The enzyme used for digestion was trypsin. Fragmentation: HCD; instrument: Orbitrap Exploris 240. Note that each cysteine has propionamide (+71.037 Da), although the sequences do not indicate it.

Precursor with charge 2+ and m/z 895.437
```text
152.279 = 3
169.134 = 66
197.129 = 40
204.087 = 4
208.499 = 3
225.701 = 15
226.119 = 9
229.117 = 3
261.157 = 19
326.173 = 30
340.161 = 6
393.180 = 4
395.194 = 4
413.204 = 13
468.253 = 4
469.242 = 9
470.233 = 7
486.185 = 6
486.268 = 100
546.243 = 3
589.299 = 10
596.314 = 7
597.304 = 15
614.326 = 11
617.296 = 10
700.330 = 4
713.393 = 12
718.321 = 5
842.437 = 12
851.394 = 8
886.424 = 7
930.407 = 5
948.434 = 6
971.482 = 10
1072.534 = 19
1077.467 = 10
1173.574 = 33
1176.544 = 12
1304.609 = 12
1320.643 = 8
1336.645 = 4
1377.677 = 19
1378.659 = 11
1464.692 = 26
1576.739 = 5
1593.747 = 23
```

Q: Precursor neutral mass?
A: Multiplying (m/z − 1.00728) by 2 gives a neutral mass of 1788.859 Da.

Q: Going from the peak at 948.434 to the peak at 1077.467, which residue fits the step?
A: Measured gap 129.033 versus residue mass 129.043: a match to glutamate (E).

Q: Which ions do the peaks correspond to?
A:
261.157  y2
486.268  y4
614.326  y5
713.393  y6
842.437  y7
971.482  y8
1072.534  y9
1173.574  y10
1320.643  y11
1377.677  y12
1464.692  y13
1593.747  y14
197.129  b2
326.173  b3
413.204  b4
470.233  b5
617.296  b6
948.434  b9
1077.467  b10
1176.544  b11
1304.609  b12
469.242  y4-NH3
597.304  y5-NH3
1576.739  y14-NH3
395.194  b4-H2O
700.330  b7-H2O
930.407  b9-H2O
169.134  a2
589.299  a6
886.424  p-H2O++
226.119  int(QP)
229.117  int(VE)
340.161  int(PQN)
393.180  int(SGFT)

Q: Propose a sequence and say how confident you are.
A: PVESGFTTEEVQPQNK
Assignment confidence: 99%

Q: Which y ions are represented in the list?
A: y2, y4, y5, y6, y7, y8, y9, y10, y11, y12, y13 and y14.